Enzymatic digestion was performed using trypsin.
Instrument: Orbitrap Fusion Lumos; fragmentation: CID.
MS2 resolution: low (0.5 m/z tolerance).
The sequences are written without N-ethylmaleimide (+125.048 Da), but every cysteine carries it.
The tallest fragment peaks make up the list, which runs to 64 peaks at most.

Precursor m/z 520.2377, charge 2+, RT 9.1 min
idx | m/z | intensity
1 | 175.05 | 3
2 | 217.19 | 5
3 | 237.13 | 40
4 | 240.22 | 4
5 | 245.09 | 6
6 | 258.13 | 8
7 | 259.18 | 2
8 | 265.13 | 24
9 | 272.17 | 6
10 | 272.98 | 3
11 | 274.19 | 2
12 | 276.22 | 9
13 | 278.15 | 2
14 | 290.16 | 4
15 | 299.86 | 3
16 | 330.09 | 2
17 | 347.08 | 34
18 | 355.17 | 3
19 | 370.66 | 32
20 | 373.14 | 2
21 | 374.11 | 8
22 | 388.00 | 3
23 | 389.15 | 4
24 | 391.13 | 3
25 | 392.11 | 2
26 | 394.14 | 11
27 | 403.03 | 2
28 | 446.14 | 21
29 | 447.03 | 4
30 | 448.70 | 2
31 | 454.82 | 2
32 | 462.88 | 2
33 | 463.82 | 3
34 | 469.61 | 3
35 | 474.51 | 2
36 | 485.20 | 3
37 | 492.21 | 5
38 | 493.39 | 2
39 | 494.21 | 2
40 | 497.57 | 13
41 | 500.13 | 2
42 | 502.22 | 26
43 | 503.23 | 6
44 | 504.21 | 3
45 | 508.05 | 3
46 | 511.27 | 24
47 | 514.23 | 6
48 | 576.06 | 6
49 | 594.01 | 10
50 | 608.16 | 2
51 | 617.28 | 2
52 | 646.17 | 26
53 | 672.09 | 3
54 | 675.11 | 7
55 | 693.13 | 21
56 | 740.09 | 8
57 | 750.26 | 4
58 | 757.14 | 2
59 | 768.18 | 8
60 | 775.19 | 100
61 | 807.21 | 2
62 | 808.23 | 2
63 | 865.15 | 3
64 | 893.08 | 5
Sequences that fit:
1) TYEEAVGDR: 0.99
Modifications: none
Chemical formula: C43H66N12O18
Calculated mass: 1038.4618 Da
Error: -0.9 ppm
Explained intensity: 60%
Peak labels:
175.05 y1
290.16 y2
347.08 y3
446.14 y4
646.17 y6
775.19 y7
265.13 b2
394.14 b3
594.01 b5
693.13 b6
750.26 b7
865.15 b8
330.09 y3-NH3
757.14 y7-H2O
576.06 b5-H2O
675.11 b6-H2O
237.13 a2
511.27 prec-H2O 2+
447.03 y4 isotope